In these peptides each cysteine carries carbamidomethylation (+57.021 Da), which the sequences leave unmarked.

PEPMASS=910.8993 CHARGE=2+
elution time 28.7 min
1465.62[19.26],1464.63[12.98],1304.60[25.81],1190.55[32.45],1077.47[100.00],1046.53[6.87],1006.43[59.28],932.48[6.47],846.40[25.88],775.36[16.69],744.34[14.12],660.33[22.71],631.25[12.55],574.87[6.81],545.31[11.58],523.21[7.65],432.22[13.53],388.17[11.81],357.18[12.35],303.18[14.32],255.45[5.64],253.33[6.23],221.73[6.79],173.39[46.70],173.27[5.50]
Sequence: LDQCNLACADDIEQR
ID confidence: secure
Alternatives: none
Mods: only the fixed ones | Backbone bonds with an ion: 11 of 14 | Observed mass: 1819.784 Da | Termini: one end was not made by the enzyme
Explained peaks: 303.18: y2, 432.22: y3, 545.31: y4, 660.33: y5, 775.36: y6, 846.40: y7, 1006.43: y8, 1077.47: y9, 1190.55: y10, 1304.60: y11, 1464.63: y12, 357.18: b3, 631.25: b5, 744.34: b6, 388.17: internal-CNL

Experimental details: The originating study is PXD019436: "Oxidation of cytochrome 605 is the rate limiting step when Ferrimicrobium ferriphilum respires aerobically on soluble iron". Sample organism: Ferrimicrobium acidiphilum DSM 19497. The sample: run type: fraction series; strain: DSM 19497; material: cells; fraction: basic reverse phase fraction 03. Protein cleavage by trypsin. Fragment spectra were generated by HCD and measured on Orbitrap Fusion.